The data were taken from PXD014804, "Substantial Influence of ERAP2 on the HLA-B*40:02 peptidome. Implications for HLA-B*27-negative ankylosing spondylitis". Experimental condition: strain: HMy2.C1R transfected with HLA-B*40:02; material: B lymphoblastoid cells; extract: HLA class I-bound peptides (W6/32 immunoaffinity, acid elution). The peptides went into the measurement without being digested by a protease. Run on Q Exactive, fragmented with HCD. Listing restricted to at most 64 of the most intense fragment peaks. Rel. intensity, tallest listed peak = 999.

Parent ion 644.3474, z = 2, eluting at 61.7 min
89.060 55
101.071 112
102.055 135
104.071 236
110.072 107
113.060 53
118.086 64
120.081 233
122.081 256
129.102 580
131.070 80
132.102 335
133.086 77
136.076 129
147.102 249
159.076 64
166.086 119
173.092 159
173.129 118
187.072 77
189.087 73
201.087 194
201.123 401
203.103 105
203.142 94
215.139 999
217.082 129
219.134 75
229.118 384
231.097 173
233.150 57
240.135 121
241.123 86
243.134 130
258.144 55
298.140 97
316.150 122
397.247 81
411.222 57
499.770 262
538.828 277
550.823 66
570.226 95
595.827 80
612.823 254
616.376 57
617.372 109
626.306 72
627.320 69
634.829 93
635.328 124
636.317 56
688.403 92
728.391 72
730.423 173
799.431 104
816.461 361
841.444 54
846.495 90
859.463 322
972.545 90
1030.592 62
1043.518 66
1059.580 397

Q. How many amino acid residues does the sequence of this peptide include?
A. A total of 11 residues.

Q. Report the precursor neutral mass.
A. Result 1286.680 Da; calc: (m/z − 1.00728) × 2.

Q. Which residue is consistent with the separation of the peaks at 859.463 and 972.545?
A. gap=113.082; residue=leucine or isoleucine (L/I); residue mass=113.084

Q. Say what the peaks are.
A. 132.10 is y_1, 616.38 is y_5, 730.42 is y_6, 859.46 is y_7, 972.55 is y_8, 1059.58 is y_9, 229.12 is b_2, 316.15 is b_3, 1043.52 is b_9, 298.14 is b_3-H2O, 411.22 is b_4-H2O, 201.12 is a_2, 101.07 is imm. Q, 102.06 is imm. E

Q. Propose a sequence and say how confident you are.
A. VESIENSRQLL
How sure: 99%
Could also be: n/a

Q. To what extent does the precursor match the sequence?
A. The calculated m/z is 644.3488, so the error is -2.2 ppm.

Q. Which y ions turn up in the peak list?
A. y1, y5, y6, y7, y8 and y9.

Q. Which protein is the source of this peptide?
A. Sideroflexin-4 (SFXN4, Q6P4A7), residues 59 to 69.